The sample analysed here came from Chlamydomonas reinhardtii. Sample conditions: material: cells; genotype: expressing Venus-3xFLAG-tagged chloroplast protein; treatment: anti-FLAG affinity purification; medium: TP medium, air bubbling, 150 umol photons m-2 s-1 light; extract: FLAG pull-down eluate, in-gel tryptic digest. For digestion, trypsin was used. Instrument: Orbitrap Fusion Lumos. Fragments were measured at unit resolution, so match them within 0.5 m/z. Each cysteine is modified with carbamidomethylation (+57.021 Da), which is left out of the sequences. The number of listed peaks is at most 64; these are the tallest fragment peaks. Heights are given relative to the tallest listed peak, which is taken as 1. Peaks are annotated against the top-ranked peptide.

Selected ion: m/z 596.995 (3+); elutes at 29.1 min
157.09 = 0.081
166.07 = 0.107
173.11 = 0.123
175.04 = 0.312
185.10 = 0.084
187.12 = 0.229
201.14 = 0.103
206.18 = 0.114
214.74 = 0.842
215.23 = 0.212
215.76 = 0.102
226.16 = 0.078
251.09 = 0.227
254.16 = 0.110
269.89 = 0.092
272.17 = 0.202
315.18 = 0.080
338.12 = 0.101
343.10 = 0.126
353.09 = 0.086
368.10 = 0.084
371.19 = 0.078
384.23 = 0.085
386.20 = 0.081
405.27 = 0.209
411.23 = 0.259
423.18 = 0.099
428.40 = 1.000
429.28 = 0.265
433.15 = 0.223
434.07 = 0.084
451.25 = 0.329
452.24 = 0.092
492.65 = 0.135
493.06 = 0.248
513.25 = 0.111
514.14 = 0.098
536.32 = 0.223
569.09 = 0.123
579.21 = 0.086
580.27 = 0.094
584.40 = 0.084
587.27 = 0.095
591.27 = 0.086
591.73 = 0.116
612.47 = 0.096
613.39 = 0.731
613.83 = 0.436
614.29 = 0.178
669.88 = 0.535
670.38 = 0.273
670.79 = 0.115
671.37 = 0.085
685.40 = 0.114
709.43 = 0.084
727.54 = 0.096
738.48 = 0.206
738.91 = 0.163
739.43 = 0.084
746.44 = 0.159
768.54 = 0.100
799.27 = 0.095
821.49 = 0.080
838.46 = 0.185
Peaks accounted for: 175.04 y1 +R; 214.74 y3++ +PR; 727.54 y6 +LAD; 513.25 y10++; 613.39 y12++ +AE; 669.88 y13++ +L; 738.48 y14++ +H; 201.14 b2 +EA; 451.25 b4 +LH; 226.16 b4++; 821.49 b8; 709.43 y6-H2O; 173.11 a2; 411.23 b8++ or y3-NH3; 428.40 y3 or y8++; 591.27 precursor-H2O+++; 452.24 b4 isotope
Interpretation: EALHLAEGLAGLADPRR
P(correct): 99%
Modified residues: none | Calculated monoisotopic mass: 1787.9642 Da | Species: Chlamydomonas reinhardtii | Order not fixed by the main ion series: E1-A2, A6-E7, L9-G11, L12-D14, P15-R16